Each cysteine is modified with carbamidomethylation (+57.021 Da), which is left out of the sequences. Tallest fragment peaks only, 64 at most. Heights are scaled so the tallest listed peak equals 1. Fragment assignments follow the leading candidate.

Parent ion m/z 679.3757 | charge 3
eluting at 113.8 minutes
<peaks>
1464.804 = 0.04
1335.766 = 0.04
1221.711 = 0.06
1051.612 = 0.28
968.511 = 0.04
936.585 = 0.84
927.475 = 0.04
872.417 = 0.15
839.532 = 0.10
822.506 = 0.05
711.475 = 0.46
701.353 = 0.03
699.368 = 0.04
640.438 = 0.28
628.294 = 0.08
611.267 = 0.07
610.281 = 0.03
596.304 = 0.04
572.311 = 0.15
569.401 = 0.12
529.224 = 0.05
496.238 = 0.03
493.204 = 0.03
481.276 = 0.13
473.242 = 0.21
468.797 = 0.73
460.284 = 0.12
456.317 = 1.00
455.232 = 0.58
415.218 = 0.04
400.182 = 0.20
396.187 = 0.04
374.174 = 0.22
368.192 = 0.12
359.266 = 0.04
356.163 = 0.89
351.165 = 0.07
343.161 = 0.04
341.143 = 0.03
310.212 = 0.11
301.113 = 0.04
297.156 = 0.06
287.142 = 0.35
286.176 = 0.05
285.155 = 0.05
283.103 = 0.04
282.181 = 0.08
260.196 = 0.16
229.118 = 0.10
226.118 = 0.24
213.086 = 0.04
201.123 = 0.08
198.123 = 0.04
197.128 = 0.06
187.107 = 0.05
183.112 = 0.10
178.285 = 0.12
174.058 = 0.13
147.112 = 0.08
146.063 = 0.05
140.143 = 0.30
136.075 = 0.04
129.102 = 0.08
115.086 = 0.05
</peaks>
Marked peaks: {"147.11": "y1 +K", "260.20": "y2 +I", "359.27": "y3 +V", "456.32": "y4 +P", "569.40": "y5 +I", "640.44": "y6 +A", "711.48": "y7 +A", "839.53": "y8 +Q", "936.59": "y9 +P", "468.80": "y9^2", "1051.61": "y10 +D", "1221.71": "y12 +GL", "1335.77": "y13 +N", "1464.80": "y14 +E", "174.06": "b1 +(ac)-M", "287.14": "b2 +L", "374.17": "b3 +S", "473.24": "b4 +V", "572.31": "b5 +V", "701.35": "b6 +E", "872.42": "b8 +NG", "129.10": "y1-H2O", "822.51": "y8-NH3", "460.28": "y9-NH3^2", "356.16": "b3-H2O", "455.23": "b4-H2O", "146.06": "a1", "183.11": "internal LS-H2O", "187.11": "internal SV", "197.13": "internal PV", "198.12": "internal PQ-CO", "201.12": "internal LS", "213.09": "internal DP", "226.12": "internal PQ", "229.12": "internal VE", "282.18": "internal AIP", "283.10": "internal ENG-H2O", "285.16": "internal NGL", "286.18": "internal SVV", "297.16": "internal PQA", "301.11": "internal ENG", "310.21": "internal IPV", "341.14": "internal DPQ", "343.16": "internal VEN", "368.19": "internal PQAA", "400.18": "internal VENG", "415.22": "internal SVVE", "481.28": "internal PQAAI"}
Candidate: (ac)-MLSVVENGLDPQAAIPVIK
Match confidence: 99%
Close rivals: none in contention
Monoisotopic mass: 2035.1024 Da; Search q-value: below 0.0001; Taxon: Homo sapiens; Observed mass: 2035.105 Da; Order not fixed by the main ion series: none

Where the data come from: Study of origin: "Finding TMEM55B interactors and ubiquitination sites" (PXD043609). Source species: Homo sapiens. The digestion used trypsin. Run on Orbitrap Fusion Lumos, fragmented with HCD.